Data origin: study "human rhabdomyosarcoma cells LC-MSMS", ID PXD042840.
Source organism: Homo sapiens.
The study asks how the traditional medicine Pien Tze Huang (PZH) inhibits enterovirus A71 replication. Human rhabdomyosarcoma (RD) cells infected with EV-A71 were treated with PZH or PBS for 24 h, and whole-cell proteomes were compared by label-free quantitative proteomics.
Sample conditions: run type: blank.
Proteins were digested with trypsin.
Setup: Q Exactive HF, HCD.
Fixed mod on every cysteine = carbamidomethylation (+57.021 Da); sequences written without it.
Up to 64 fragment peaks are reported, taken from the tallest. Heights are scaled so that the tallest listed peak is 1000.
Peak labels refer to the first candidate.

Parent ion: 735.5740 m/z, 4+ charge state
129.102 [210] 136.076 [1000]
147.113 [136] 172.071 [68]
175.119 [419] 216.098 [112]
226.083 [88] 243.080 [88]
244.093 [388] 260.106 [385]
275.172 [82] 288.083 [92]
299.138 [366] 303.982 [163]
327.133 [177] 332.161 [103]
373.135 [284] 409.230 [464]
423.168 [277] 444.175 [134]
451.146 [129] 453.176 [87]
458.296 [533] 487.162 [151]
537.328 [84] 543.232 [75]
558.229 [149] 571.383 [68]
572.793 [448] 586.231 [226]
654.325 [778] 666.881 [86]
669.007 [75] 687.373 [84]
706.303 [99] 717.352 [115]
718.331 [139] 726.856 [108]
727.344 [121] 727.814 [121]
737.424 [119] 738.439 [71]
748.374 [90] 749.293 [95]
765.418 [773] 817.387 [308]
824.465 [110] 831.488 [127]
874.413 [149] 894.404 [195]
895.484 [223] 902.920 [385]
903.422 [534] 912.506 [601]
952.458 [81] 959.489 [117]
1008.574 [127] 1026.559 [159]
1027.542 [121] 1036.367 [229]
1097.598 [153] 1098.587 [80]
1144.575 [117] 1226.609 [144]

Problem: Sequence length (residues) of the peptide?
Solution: Its length is 24 residues.

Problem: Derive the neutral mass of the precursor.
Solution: A neutral mass of 2938.267 Da follows from (m/z − 1.00728) × 4.

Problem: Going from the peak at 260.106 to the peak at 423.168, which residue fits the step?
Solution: Gap 163.062: tyrosine (Y), residue mass 163.063.

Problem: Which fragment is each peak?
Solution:
m/z 175.119: y1 +R
m/z 409.230: y3 +PH
m/z 537.328: y4 +K
m/z 765.418: y6 +PM
m/z 959.489: y8 +GH
m/z 1144.575: y10 +GQ
m/z 572.793: y10 2+
m/z 654.325: y11 2+ +Y
m/z 817.387: y13 2+ +YY
m/z 874.413: y14 2+ +N
m/z 902.920: y15 2+ +G
m/z 952.458: y16 2+ +V
m/z 260.106: b2 +VC
m/z 423.168: b3 +Y
m/z 586.231: b4 +Y
m/z 749.293: b5 +Y
m/z 1036.367: b8 +DGD
m/z 727.344: y12-NH3 2+
m/z 894.404: y15-NH3 2+
m/z 172.071: int(GN)
m/z 288.083: int(DGD)
m/z 299.138: int(YY-CO)
m/z 327.133: int(YY)
m/z 451.146: int(YDGD)
m/z 487.162: int(CYY)
m/z 136.076: Imm-Y
m/z 903.422: y15 2+ iso1

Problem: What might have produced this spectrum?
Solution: VCYYYDGDVGNYYYGQGHPMKPHR (firm)

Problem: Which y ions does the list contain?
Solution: y1, y3, y4, y6, y8, y10, y11, y13, y14, y15 and y16.

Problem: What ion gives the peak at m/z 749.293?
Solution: Identity of m/z 749.293: b5 - the first 5 residues (VCYYY), charge 1+.